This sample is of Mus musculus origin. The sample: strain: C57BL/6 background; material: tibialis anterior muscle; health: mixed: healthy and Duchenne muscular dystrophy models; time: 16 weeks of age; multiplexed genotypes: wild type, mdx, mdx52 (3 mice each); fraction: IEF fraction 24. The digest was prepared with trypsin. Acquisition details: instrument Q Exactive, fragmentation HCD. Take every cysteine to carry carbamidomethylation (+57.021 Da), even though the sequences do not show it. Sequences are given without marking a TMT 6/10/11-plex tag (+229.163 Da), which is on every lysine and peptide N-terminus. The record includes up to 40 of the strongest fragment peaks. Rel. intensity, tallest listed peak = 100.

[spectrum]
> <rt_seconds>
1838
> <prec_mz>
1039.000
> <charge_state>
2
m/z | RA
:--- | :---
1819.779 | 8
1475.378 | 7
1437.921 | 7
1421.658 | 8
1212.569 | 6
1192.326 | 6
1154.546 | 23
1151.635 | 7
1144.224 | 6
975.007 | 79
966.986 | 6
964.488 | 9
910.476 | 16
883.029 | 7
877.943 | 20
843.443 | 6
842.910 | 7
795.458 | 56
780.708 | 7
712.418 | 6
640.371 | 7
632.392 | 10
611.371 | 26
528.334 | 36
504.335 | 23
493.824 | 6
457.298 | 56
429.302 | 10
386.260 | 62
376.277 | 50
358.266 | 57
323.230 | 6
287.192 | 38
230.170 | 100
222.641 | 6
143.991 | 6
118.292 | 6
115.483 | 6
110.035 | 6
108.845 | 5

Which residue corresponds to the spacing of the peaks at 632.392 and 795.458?
Taking the difference yields 163.066, in agreement with tyrosine (Y), residue mass 163.063.

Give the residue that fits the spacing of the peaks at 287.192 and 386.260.
It works out to 99.068, which fits valine (V) (residue mass 99.068).

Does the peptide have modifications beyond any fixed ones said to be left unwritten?
Yes - oxidation on M5 and oxidation on M7.

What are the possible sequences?
1) GVAAM(+15.99)TM(+15.99)DEDYQQK: 99%

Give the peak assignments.
230.170 (whole tag); 287.192 (b1); 358.266 (a2); 376.277 (y1); 386.260 (b2); 429.302 (a3); 457.298 (b3); 504.335 (y2); 528.334 (b4); 611.371 (b5-64); 632.392 (y3); 712.418 (b6-64); 795.458 (y4); 910.476 (y5); 1154.546 (y7)

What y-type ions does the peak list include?
y1, y2, y3, y4, y5 and y7.

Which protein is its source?
Intermembrane lipid transfer protein VPS13A (Vps13a, Q5H8C4), residues 2923 to 2936.

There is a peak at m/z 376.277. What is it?
m/z 376.277 is y1: the last residue (K), charge 1+.